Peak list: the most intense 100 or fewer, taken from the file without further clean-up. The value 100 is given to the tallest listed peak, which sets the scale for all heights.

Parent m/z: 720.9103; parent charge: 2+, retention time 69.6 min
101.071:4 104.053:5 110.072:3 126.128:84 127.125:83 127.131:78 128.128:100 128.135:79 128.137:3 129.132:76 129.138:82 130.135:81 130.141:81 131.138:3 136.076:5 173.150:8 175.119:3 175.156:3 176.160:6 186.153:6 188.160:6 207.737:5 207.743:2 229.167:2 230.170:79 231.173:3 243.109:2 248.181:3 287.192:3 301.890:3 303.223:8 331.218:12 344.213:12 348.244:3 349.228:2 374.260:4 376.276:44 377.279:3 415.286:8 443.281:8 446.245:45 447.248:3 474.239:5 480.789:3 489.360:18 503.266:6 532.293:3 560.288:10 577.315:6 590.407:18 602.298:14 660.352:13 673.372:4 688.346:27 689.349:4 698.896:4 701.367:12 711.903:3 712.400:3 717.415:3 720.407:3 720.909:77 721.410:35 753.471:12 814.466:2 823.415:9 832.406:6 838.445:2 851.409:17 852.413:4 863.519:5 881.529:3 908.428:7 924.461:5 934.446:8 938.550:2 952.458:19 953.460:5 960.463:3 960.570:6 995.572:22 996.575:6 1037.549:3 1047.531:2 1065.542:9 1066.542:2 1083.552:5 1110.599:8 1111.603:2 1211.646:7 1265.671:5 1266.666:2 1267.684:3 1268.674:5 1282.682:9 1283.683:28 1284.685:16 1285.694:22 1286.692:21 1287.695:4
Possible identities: {"(tmt)-TDGGQYTLK(tmt)": "confident, 99%"}
Modified residues: a TMT 6/10/11-plex tag on the N-terminus and a TMT 6/10/11-plex tag on K9; Formula: C58[13C]8H107N13[15N]2O20; Mass error: +2.4 ppm; Explained intensity: 81%; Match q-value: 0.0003; Protein: Titin (Ttn, A2ASS6); Protein positions: 26563-26571; Protein's organism: Mus musculus; Stretches of unproven order: none
Fragment annotation: 376.276 is y1; 489.360 is y2; 590.407 is y3; 753.471 is y4; 881.529 is y5; 938.550 is y6; 995.572 is y7; 1110.599 is y8; 331.218 is b1; 446.245 is b2; 503.266 is b3; 560.288 is b4; 688.346 is b5; 851.409 is b6; 952.458 is b7; 1065.542 is b8; 863.519 is y5-H2O; 934.446 is b7-H2O; 1047.531 is b8-H2O; 303.223 is a1; 532.293 is a4; 660.352 is a5; 823.415 is a6; 924.461 is a7; 1037.549 is a8; 711.903 is parent-H2O++; 720.909 is parent++; 243.109 is GGQ internal; 101.071 is imm(Q); 136.076 is imm(Y); 230.170 is whole tag; 126.128 is tag reporter; 127.125 is tag reporter; 127.131 is tag reporter; 128.128 is tag reporter; 128.135 is tag reporter; 128.137 is tag reporter; 129.132 is tag reporter; 129.138 is tag reporter; 130.135 is tag reporter; 130.141 is tag reporter; 131.138 is tag reporter; 231.173 is whole tag M+1; 377.279 is y1 M+1; 447.248 is b2 M+1; 689.349 is b5 M+1; 712.400 is parent-H2O++ M+1; 721.410 is parent++ M+1; 852.413 is b6 M+1; 953.460 is b7 M+1; 996.575 is y7 M+1; 1066.542 is b8 M+1; 1111.603 is y8 M+1

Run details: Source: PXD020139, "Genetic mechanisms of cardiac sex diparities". Sample: Mus musculus. The sample: material: heart; mixed conditions: sexes and strains or genotypes in one TMT set; fraction: 3. Digest: trypsin. MS instrument: Q Exactive HF | fragmentation: HCD.